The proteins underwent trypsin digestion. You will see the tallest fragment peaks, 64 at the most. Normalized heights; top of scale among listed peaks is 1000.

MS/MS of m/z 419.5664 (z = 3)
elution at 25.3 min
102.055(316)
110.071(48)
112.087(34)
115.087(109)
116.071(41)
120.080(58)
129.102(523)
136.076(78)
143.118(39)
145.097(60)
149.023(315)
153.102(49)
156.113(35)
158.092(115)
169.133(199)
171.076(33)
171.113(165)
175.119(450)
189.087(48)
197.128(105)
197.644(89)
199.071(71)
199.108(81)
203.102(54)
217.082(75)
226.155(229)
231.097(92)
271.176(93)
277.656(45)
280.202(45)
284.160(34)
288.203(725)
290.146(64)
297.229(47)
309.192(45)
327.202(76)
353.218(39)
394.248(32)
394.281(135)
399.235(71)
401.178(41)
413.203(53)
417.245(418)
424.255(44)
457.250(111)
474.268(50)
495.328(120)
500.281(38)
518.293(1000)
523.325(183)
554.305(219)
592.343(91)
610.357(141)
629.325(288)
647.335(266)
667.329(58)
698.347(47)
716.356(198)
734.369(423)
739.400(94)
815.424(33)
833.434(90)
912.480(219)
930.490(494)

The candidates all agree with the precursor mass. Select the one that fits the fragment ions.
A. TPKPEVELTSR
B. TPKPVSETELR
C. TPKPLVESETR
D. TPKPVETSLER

Answer: B
How many b and y ions match? 6 for A, 14 for B, 6 for C and 9 for D.

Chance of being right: 99%
Peak labels:
102.055 → E immonium
112.087 → R-NH3 immonium
158.092 → y1-NH3+
169.133 → PV-CO internal
171.113 → a2+
175.119 → y1+
189.087 → SE-CO internal
197.128 → PV internal
199.071 → SE-H2O internal
199.108 → b2+
203.102 → ET-CO internal
217.082 → SE internal
226.155 → PK internal
231.097 → ET internal
271.176 → y2-NH3+
284.160 → PVS internal
288.203 → y2+
309.192 → b3-H2O+
327.202 → b3+
399.235 → y3-H2O+
413.203 → PVSE internal
417.245 → y3+
424.255 → b4+
495.328 → a5+
500.281 → y4-H2O+
518.293 → y4+
523.325 → b5+
592.343 → b6-H2O+
610.357 → b6+
629.325 → y5-H2O+
647.335 → y5+
716.356 → y6-H2O+
734.369 → y6+
739.400 → b7+
815.424 → y7-H2O+
833.434 → y7+
912.480 → y8-H2O+
930.490 → y8+